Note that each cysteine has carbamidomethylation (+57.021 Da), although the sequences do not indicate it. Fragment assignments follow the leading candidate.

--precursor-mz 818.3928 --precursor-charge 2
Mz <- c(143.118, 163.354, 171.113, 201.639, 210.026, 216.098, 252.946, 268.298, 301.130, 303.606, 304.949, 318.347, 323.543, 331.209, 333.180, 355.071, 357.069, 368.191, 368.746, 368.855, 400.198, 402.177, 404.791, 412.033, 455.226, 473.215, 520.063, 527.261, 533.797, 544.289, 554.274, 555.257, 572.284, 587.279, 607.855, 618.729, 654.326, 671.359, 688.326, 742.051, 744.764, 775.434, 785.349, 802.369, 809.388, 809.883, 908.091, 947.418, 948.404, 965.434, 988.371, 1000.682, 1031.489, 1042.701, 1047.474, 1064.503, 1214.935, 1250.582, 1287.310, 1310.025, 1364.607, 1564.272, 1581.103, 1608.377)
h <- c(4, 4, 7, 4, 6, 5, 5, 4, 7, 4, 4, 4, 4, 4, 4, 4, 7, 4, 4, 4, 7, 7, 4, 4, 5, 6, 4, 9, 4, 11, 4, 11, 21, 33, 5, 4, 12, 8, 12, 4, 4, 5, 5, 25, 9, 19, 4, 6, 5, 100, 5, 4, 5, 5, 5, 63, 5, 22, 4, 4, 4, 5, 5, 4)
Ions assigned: [(143.118, "a2"), (171.113, "b2"), (216.098, "TN internal"), (301.130, "NW internal"), (368.191, "b4-H2O"), (400.198, "NWV internal"), (402.177, "TNW internal"), (473.215, "ATNW internal"), (544.289, "a5"), (554.274, "b5-H2O"), (555.257, "b5-NH3"), (572.284, "b5"), (587.279, "y5"), (654.326, "b6-NH3"), (688.326, "y6"), (785.349, "y7-NH3"), (802.369, "y7"), (809.388, "parent-H2O^2+"), (809.883, "parent-NH3^2+"), (947.418, "y8-H2O"), (948.404, "y8-NH3"), (965.434, "y8"), (1031.489, "b9-H2O"), (1047.474, "y9-NH3"), (1064.503, "y9"), (1250.582, "y10")]
Leading candidate: VATNWVYNTPEGER
Conf.: almost certain, 99%
PTMs: none
Molecular formula: C72H106N20O24
Mass error: +1.3 ppm
Bonds covered: 7 of 13
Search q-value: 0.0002

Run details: This sample is of Dehalococcoides mccartyi CBDB1 origin. Sample conditions: strain: CBDB1; material: cells; medium: carbonate-buffered synthetic medium with acetate, hydrogen and 1,2,3-trichlorobenzene. Digestion was done with trypsin.